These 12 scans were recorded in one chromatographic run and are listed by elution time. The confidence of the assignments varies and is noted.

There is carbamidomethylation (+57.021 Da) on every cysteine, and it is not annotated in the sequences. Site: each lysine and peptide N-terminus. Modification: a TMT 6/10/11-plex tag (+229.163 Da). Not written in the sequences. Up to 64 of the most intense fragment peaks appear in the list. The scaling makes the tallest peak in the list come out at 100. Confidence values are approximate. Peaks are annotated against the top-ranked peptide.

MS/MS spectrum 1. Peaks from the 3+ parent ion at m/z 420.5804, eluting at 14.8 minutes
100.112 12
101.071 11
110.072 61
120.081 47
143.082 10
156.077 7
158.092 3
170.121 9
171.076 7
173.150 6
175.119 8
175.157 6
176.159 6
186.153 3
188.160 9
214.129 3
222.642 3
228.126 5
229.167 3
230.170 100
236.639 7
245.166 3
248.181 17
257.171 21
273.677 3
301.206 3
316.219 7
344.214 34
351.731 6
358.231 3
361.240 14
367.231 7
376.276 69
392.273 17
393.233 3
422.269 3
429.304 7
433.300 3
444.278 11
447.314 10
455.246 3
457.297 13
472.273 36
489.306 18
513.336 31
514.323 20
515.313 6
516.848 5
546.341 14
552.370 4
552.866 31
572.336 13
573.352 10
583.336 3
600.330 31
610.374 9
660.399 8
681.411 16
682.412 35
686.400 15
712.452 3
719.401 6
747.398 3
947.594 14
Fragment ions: no ion series assigned
Leading candidate: no confident match

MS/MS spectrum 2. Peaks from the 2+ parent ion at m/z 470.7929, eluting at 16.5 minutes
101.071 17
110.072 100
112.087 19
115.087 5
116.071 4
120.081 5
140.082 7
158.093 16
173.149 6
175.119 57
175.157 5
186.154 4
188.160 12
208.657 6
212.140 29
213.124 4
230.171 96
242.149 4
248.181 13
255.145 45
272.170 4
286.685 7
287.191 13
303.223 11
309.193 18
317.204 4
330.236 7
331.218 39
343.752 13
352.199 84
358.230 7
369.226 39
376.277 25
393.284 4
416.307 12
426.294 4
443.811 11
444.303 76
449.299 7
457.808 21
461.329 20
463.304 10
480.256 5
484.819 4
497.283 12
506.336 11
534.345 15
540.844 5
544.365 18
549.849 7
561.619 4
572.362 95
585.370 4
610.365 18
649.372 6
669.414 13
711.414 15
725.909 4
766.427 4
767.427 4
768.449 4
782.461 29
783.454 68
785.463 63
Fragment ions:
175.119 y1 +R
272.170 y2 +P
369.226 y3 +P
287.191 b1 +G
358.230 b2 +A
572.362 b4 +IT
669.414 b5 +P
158.093 y1-NH3
255.145 y2-NH3
352.199 y3-NH3
330.236 a2
544.365 a4
112.087 R-NH3 immonium
230.171 intact tag
Leading candidate: GAITPPR
Assignment confidence: tentative, 50%

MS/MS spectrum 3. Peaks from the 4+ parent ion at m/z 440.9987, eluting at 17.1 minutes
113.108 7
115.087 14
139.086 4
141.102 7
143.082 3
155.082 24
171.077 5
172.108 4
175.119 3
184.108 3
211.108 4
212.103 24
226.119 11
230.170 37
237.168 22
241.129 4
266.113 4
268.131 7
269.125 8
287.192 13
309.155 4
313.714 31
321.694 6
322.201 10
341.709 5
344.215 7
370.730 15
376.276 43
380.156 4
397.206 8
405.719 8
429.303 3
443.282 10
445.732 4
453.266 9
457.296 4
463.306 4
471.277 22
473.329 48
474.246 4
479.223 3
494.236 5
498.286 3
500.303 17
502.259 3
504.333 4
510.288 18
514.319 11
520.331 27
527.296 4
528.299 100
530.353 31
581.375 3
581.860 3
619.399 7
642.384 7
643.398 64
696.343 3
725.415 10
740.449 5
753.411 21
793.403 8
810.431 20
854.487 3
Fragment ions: no ion series assigned
Leading candidate: no confident match

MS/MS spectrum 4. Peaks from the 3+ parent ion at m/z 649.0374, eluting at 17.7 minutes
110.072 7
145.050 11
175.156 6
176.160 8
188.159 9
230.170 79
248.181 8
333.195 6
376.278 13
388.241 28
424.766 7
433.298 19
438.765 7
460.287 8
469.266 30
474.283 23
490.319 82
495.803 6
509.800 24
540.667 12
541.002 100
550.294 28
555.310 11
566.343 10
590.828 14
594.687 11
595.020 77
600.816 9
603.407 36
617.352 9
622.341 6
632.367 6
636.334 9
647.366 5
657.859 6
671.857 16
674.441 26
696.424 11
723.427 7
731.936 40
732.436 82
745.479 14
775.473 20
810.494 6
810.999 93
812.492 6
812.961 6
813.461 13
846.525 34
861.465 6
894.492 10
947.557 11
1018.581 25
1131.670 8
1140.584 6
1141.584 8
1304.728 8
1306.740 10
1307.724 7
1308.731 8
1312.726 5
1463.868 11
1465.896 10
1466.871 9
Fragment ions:
376.278 y1 +K
745.479 y5
438.765 y6^2 +M
947.557 y7 +A
474.283 y7^2
509.800 y8^2 +A
1131.670 y9 +L
566.343 y9^2
388.241 a2
230.170 intact tag
Leading candidate: GEGGNGLLAAMQGAIK
Assignment confidence: tentative, 45%

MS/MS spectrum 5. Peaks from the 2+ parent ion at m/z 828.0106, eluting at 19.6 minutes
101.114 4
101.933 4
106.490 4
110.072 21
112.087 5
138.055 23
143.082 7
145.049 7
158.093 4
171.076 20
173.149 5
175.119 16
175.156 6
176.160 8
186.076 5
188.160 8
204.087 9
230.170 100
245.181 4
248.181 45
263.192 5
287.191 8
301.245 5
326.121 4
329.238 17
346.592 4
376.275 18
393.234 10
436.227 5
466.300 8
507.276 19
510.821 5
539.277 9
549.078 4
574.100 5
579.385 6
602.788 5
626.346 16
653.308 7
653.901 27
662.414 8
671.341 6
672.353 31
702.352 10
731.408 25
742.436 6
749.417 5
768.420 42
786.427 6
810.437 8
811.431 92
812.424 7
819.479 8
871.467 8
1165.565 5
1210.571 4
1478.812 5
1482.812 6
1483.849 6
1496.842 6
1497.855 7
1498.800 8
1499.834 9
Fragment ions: no ion series assigned
Leading candidate: no confident match

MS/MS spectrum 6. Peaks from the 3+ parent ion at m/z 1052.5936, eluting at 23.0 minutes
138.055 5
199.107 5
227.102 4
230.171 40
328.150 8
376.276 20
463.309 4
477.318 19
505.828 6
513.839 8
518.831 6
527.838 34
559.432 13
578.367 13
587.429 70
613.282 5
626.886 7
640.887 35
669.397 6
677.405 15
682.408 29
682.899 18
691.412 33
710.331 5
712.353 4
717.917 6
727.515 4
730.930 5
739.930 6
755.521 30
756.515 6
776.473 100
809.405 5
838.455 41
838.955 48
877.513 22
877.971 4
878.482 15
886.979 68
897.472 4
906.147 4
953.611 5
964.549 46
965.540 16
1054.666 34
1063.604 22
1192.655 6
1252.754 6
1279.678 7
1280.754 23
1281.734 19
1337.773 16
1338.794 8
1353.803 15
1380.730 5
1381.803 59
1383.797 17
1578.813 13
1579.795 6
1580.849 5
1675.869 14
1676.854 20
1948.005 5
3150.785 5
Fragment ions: no ion series assigned
Leading candidate: unidentified

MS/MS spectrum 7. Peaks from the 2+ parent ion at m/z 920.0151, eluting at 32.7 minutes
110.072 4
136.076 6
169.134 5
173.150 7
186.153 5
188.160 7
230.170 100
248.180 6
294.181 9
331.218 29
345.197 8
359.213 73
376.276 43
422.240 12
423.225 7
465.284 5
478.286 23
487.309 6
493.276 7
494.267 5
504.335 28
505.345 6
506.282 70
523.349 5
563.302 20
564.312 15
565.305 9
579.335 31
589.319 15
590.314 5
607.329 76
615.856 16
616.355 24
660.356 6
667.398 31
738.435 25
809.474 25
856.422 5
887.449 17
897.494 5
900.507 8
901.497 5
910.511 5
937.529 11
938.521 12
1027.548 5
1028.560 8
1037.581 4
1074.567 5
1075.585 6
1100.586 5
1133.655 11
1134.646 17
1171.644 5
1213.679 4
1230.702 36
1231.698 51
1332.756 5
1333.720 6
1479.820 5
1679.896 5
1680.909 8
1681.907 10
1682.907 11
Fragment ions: no ion series assigned
Leading candidate: unknown

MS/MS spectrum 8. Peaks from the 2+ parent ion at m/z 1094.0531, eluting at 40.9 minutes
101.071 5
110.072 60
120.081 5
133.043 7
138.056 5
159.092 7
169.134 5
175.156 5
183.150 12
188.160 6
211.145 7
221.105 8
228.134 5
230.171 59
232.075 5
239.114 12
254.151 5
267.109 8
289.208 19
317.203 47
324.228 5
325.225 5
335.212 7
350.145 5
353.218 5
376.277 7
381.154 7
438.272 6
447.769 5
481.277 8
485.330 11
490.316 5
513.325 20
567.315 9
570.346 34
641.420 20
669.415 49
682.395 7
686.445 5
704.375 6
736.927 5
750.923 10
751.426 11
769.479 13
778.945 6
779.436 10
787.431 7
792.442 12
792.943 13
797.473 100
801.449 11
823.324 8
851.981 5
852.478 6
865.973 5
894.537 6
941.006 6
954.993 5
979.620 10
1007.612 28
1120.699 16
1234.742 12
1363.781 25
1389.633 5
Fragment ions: no ion series assigned
Leading candidate: unidentified

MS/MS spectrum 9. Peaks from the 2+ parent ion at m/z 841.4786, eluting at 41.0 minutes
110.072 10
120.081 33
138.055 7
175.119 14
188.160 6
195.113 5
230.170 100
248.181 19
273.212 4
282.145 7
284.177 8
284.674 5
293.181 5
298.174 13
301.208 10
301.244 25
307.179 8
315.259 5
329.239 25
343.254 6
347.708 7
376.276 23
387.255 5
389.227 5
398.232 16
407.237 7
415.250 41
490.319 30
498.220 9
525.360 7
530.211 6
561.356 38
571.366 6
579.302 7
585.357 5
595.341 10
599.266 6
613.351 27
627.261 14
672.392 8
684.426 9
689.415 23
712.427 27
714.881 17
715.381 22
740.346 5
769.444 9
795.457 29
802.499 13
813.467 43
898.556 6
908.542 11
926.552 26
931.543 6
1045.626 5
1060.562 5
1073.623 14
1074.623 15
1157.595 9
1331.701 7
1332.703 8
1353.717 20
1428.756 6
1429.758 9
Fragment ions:
175.119 y1 +R
1157.595 y10
579.302 y10^2
1353.717 y12 +PV
329.239 b1 +V
525.360 b3 +PV
301.244 a1
120.081 F immonium
230.170 intact tag
Leading candidate: VPVPPNVAFELDR
Assignment confidence: tentative, 50%

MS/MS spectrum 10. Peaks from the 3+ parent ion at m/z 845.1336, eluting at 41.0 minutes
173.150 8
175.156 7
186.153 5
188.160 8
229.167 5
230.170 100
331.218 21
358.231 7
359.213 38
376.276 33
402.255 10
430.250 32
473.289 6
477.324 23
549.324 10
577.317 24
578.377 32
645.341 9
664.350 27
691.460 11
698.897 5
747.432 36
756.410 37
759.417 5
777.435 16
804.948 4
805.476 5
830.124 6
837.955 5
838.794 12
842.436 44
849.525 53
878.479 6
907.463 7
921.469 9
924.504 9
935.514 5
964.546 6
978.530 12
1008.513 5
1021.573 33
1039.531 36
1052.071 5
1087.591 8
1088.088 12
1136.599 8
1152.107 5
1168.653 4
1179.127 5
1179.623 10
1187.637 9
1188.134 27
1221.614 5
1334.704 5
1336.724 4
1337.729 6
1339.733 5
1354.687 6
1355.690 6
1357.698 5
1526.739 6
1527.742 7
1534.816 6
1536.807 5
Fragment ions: no ion series assigned
Leading candidate: unknown

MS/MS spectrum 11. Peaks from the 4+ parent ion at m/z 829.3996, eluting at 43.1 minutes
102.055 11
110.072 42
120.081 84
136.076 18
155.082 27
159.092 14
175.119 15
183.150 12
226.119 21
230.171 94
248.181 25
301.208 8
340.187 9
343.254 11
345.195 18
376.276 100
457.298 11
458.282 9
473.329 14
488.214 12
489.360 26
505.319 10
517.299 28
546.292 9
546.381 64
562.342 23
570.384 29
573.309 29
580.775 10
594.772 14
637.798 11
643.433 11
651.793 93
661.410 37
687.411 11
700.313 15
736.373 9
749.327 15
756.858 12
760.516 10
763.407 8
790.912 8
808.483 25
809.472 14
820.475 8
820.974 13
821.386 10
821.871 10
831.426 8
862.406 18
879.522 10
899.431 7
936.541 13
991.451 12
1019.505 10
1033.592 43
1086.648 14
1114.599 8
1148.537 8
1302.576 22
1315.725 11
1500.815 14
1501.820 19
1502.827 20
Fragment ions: no ion series assigned
Leading candidate: no reliable match

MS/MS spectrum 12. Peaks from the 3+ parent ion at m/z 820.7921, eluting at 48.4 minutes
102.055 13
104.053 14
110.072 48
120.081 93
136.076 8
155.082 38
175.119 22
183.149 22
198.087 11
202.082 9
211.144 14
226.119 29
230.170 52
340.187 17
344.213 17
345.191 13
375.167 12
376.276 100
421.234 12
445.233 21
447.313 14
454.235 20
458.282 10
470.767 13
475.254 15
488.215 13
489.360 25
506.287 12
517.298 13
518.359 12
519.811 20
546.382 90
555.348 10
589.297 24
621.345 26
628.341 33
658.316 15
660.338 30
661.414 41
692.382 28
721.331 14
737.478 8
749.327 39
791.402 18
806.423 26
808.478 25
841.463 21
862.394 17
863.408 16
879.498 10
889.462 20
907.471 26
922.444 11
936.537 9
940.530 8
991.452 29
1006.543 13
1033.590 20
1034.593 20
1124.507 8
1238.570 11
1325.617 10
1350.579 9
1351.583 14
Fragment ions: no ion series assigned
Leading candidate: unknown

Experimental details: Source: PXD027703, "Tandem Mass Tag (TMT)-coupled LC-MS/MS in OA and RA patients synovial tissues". Taxon: Homo sapiens. Sample details: run type: fraction series; material: synovial tissue; mixed groups: rheumatoid arthritis pools and osteoarthritis pools; extract: high pH reversed-phase peptide fraction. The digestion used trypsin. MS/MS on Q Exactive, fragmentation by HCD.